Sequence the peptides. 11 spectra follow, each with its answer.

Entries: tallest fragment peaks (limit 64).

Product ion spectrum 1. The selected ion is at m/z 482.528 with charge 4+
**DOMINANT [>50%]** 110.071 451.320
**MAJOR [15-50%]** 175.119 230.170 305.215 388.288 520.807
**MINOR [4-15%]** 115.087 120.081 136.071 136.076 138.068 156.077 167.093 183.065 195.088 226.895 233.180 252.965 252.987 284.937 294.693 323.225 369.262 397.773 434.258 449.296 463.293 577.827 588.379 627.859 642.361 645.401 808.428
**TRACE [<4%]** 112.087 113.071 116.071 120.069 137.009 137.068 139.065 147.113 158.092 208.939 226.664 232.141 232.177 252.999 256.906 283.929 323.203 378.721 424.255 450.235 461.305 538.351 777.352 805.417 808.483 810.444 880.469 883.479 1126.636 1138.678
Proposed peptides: {"(+304.21)-K(+304.21)GMDNQGHK(+304.21)": "99%"}
Residues whose order the peaks leave open: none
Fragment annotation: {"110.071": "imm. H", "167.093": "int GH-CO", "195.088": "int GH", "294.693": "y2++", "305.215": "cleaved tag", "323.203": "y3++", "369.262": "b1++", "378.721": "y4-NH3++", "397.773": "b2++", "451.320": "y1+", "463.293": "b3++", "520.807": "b4++", "577.827": "b5++", "588.379": "y2+", "645.401": "y3+"}

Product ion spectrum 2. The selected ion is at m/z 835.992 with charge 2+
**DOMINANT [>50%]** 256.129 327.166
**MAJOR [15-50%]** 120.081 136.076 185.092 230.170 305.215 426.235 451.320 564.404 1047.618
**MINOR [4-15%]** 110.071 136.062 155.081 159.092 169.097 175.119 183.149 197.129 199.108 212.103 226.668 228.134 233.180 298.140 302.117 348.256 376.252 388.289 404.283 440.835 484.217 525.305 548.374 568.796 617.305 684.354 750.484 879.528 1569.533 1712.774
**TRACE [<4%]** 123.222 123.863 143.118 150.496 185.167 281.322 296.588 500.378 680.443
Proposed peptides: {"(+42.01)-AAAAVVVPAEWIK(+304.21)": "99%"}
Residues whose order the peaks leave open: A1-A2, P8-A9
Fragment annotation: {"159.092": "imm. W", "169.097": "int PA", "185.092": "b2+", "197.129": "int VP", "228.134": "a3+", "256.129": "b3+", "298.140": "int PAE", "305.215": "cleaved tag", "327.166": "b4+", "426.235": "b5+", "451.320": "y1+", "484.217": "int PAEW", "525.305": "b6+", "564.404": "y2+", "750.484": "y3+", "879.528": "y4+", "1047.618": "y6+"}

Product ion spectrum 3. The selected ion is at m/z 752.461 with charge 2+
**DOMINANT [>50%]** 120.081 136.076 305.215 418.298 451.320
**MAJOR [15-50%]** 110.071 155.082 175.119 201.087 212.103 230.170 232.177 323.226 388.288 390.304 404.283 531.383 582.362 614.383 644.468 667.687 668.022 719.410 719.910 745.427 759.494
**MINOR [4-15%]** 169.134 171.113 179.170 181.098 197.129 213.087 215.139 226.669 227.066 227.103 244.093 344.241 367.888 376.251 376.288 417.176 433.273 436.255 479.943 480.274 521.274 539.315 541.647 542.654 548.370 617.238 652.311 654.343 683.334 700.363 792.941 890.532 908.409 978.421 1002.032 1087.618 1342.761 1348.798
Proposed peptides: {"(+304.21)-LLLDMYK(+304.21)": "99%"}
Residues whose order the peaks leave open: none
Fragment annotation: {"136.076": "imm. Y", "305.215": "cleaved tag", "390.304": "a1+", "418.298": "b1+", "451.320": "y1+", "531.383": "b2+", "614.383": "y2+", "644.468": "b3+", "745.427": "y3+", "759.494": "b4+", "890.532": "b5+"}

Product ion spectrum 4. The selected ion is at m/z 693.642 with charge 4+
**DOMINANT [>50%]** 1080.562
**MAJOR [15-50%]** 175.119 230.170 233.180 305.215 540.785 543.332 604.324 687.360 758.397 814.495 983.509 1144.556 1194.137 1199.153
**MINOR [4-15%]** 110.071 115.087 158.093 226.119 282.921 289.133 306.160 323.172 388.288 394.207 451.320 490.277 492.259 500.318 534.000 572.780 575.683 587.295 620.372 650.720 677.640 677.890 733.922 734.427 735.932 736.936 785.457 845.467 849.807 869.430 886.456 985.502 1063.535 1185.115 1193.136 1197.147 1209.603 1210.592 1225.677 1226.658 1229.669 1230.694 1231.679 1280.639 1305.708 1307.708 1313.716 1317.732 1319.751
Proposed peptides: {"(+304.21)-K(+304.21)EEK(+304.21)AEPPQAM(+15.99)NALMR": "99%"}
Residues whose order the peaks leave open: K1-A5, P8-Q9, A10-M11, A13-L14
Fragment annotation: {"158.093": "y1-NH3+", "175.119": "y1+", "289.133": "y2-NH3+", "305.215": "cleaved tag", "306.160": "y2+", "323.172": "int PPQ", "394.207": "int PPQA", "490.277": "y4+", "500.318": "b5+++", "540.785": "y10-CH4SO++", "543.332": "b6+++", "572.780": "y10++", "575.683": "b7+++", "587.295": "y5-NH3+", "604.324": "y5+", "650.720": "b9+++", "677.640": "parent-CH4SO++++", "677.890": "parent-CH4SO++++ isotope", "687.360": "y6-CH4SO+", "758.397": "y7-CH4SO+", "814.495": "b6++", "886.456": "y8-CH4SO+", "983.509": "y9-CH4SO+", "1080.562": "y10-CH4SO+", "1144.556": "y10+", "1209.603": "y11-CH4SO+", "1280.639": "y12-CH4SO+"}

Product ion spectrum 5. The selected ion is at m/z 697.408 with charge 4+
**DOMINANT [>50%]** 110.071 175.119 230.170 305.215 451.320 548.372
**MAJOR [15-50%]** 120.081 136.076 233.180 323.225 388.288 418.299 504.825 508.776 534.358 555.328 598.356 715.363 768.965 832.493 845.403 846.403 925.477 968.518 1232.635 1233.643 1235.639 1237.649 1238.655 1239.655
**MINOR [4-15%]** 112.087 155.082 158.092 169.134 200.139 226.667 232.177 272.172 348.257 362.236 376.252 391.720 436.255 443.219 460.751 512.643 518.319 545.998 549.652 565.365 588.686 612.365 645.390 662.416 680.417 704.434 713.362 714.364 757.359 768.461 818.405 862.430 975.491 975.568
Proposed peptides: {"(+304.21)-RK(+304.21)DSAIQQQVANLQM(+15.99)K(+304.21)": "90%"}
Residues whose order the peaks leave open: R1-D3, S4-Q7, V10-Q14
Fragment annotation: {"112.087": "imm. R-NH3", "305.215": "cleaved tag", "451.320": "y1+", "504.825": "b3++", "512.643": "b8+++", "534.358": "y2-CH4SO+", "555.328": "b9+++", "598.356": "y2+", "662.416": "y3-CH4SO+", "704.434": "b7++", "768.461": "b8++", "768.965": "b8++ isotope", "832.493": "b9++"}

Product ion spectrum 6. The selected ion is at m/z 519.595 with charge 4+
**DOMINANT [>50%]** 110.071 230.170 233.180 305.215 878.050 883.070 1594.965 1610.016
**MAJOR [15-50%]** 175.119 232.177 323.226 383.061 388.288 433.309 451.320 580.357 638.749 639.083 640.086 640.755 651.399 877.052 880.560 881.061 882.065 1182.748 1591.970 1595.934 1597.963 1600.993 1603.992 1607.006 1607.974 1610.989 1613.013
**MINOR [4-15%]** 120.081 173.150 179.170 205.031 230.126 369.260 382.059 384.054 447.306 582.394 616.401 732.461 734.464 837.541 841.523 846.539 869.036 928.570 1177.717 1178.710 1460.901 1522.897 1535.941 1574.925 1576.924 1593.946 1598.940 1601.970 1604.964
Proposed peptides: {"(+304.21)-K(+304.21)GVVK(+304.21)AEK(+304.21)": "90%"}
Residues whose order the peaks leave open: G2-V3, V4-K5
Fragment annotation: {"305.215": "cleaved tag", "369.260": "b1++", "433.309": "y1-H2O+", "447.306": "b3++", "451.320": "y1+", "580.357": "y2+", "651.399": "y3+", "1182.748": "y5+"}

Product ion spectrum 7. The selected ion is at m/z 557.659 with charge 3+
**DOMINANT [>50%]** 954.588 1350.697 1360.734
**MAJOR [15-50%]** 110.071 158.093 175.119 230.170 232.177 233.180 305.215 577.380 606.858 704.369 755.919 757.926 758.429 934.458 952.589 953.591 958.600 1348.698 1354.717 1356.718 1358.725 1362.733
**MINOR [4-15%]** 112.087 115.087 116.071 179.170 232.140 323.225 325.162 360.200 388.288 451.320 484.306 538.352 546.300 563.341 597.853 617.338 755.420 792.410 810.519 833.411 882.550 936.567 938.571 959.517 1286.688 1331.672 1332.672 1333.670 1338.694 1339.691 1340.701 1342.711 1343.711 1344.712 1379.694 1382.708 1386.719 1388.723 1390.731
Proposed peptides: {"(+304.21)-K(+304.21)TESASVQGR": "99%"}
Residues whose order the peaks leave open: none
Fragment annotation: {"112.087": "imm. R-NH3", "158.093": "y1-NH3+", "175.119": "y1+", "232.140": "y2+", "305.215": "cleaved tag", "360.200": "y3+", "484.306": "b3++", "546.300": "y5+", "563.341": "b5++", "597.853": "b6-H2O++", "606.858": "b6++", "617.338": "y6+", "704.369": "y7+", "833.411": "y8+", "934.458": "y9+"}

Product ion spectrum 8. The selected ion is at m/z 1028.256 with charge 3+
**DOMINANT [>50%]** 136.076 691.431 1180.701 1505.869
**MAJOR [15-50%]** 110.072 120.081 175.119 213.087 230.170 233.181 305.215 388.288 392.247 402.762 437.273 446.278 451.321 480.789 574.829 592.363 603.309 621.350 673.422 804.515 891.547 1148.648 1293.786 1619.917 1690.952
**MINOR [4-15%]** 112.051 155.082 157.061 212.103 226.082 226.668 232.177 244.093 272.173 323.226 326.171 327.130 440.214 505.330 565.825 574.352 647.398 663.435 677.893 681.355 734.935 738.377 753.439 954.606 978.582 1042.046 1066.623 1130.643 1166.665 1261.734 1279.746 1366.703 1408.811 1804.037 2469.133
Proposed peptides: {"(+304.21)-SLSVLSSSTIIANPDIPEAYK(+304.21)LR": "99%"}
Residues whose order the peaks leave open: S8-T9, P17-E18, A19-L22
Fragment annotation: {"136.076": "imm. Y", "175.119": "y1+", "212.103": "int NP", "213.087": "int PD", "305.215": "cleaved tag", "326.171": "int PDI", "327.130": "int NPD", "392.247": "b1+", "440.214": "int NPDI", "505.330": "b2+", "574.352": "b3-H2O+", "592.363": "b3+", "647.398": "y8++", "663.435": "a4+", "673.422": "b4-H2O+", "691.431": "b4+", "753.439": "y10++", "804.515": "b5+", "891.547": "b6+", "954.606": "y5+", "978.582": "b7+", "1066.623": "y6-NH3+", "1148.648": "b9-H2O+", "1166.665": "b9+", "1180.701": "y7+", "1261.734": "b10-H2O+", "1279.746": "b10+", "1293.786": "y8+", "1408.811": "y9+", "1505.869": "y10+", "1619.917": "y11+", "1690.952": "y12+", "1804.037": "y13+"}

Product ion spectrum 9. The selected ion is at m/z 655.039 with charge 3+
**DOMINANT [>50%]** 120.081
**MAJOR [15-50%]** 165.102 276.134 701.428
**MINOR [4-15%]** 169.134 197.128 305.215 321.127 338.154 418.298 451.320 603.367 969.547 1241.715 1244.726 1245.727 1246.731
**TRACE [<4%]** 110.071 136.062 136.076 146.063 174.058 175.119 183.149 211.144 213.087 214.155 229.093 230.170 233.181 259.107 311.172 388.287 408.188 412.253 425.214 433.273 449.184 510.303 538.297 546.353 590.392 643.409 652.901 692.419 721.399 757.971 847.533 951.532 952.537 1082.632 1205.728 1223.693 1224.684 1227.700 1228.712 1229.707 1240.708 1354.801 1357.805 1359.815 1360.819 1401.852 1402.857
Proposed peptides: {"(+42.01)-MFQLPVNNLGSLRK(+304.21)": "99%"}
Residues whose order the peaks leave open: N7-R13
Fragment annotation: {"120.081": "imm. F", "146.063": "a1+", "169.134": "int PV-CO", "174.058": "b1+", "183.149": "int LP-CO", "197.128": "int PV", "211.144": "int LP", "229.093": "int NN", "276.134": "int FQ", "305.215": "cleaved tag", "311.172": "int PVN", "321.127": "b2+", "425.214": "int PVNN", "449.184": "b3+", "451.320": "y1+", "538.297": "int PVNNL", "590.392": "y2-NH3+", "603.367": "y8++", "652.901": "y9++", "692.419": "y10-H2O++", "701.428": "y10++", "757.971": "y11++", "847.533": "y5-NH3+", "1205.728": "y8+", "1401.852": "y10+", "1402.857": "y10+ isotope"}

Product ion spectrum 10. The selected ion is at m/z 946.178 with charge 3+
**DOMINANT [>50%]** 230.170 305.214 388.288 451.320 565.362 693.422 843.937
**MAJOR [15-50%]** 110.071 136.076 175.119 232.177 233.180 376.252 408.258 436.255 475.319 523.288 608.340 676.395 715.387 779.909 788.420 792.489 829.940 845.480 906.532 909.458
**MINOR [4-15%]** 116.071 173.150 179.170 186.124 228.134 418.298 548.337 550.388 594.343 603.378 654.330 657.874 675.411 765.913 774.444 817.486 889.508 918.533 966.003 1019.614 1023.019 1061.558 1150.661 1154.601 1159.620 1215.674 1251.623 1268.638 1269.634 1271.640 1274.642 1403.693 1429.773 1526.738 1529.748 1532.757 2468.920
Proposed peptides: {"(+304.21)-MSMK(+304.21)EVDEQMLNVQNK(+304.21)": "99%"}
Residues whose order the peaks leave open: K4-E5
Fragment annotation: {"228.134": "int LN", "305.214": "cleaved tag", "408.258": "a1+", "436.255": "b1+", "451.320": "y1+", "523.288": "b2+", "548.337": "y2-NH3+", "565.362": "y2+", "608.340": "b5++", "654.330": "b3+", "657.874": "b6++", "675.411": "y3-H2O+", "676.395": "y3-NH3+", "693.422": "y3+", "715.387": "b7++", "779.909": "b8++", "792.489": "y4+", "843.937": "b9++", "889.508": "y5-NH3+", "906.532": "y5+", "909.458": "b10++", "966.003": "b11++", "1019.614": "y6+", "1023.019": "b12++", "1150.661": "y7+", "1215.674": "b5+", "1429.773": "b7+"}

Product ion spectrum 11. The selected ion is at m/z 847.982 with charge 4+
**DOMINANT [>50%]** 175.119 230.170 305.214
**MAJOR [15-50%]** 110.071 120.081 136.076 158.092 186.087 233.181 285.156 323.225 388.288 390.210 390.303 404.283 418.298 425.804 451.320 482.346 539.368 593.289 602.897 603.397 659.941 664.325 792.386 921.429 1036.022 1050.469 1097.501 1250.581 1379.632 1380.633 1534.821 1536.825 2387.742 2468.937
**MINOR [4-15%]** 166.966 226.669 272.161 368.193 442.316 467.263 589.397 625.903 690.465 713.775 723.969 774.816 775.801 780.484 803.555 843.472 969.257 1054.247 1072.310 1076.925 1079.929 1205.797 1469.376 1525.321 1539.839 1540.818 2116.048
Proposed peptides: {"(+304.21)-IK(+304.21)INQIQMK(+304.21)ETVEEQASTTER": "99%"}
Residues whose order the peaks leave open: M8-K9, T11-V12, S17-E20
Fragment annotation: {"158.092": "y1-NH3+", "175.119": "y1+", "305.214": "cleaved tag", "390.303": "a1+", "418.298": "b1+", "425.804": "b2++", "482.346": "b3++", "539.368": "b4++", "593.289": "y5+", "603.397": "b5++", "659.941": "b6++", "664.325": "y6+", "713.775": "b10+++", "723.969": "b7++", "780.484": "b12+++", "792.386": "y7+", "843.472": "parent-H2O++++", "921.429": "y8+", "1036.022": "y15++", "1050.469": "y9+", "1205.797": "b5+", "1250.581": "y11+", "1379.632": "y12+", "1380.633": "y12+ isotope"}

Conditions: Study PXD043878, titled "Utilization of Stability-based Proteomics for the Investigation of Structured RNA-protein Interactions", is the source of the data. Sampled organism(s): Homo sapiens. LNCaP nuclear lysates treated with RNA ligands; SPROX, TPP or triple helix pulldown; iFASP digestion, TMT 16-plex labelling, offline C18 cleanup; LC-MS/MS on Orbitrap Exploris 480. The sample: strain: LNCaP; material: nuclear lysate. The proteins had been digested by trypsin. Acquisition details: instrument Orbitrap Exploris 480, fragmentation HCD.